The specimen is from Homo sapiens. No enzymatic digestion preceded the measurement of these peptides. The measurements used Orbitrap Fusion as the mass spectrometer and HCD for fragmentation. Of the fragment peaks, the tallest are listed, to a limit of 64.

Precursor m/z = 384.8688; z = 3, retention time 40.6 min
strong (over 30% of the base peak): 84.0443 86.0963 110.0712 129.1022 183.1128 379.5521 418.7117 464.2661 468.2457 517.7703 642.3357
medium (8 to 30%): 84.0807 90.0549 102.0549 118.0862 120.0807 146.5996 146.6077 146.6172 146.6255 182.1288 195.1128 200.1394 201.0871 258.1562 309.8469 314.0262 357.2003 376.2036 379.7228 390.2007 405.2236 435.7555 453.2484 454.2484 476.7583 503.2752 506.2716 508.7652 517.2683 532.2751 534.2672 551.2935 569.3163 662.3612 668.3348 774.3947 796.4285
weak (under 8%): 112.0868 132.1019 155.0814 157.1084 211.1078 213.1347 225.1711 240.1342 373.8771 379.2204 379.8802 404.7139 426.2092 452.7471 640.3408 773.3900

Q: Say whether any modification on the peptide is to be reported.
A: No modifications to list.

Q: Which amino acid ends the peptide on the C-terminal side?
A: The residue is alanine (A).

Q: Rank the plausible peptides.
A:
1. RLWADHGVQA (99%)

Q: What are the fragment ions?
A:
84.0443 Imm-Q-NH3
86.0963 Imm-L/I
90.0549 y1
110.0712 Imm-H
112.0868 Imm-R-NH3
201.0871 y2-NH3
390.2007 b6(2+)
418.7117 b7(2+)
468.2457 b8(2+)
532.2751 b9(2+)
642.3357 b5

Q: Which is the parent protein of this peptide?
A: Guanine nucleotide-binding protein G(i) subunit alpha-2 (GNAI2, P04899), residues 130 to 139.

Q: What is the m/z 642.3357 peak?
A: You are looking at b5 at m/z 642.3357, which corresponds to the first 5 residues (RLWAD), charge 1+.

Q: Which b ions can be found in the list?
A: b5, b6, b7, b8 and b9.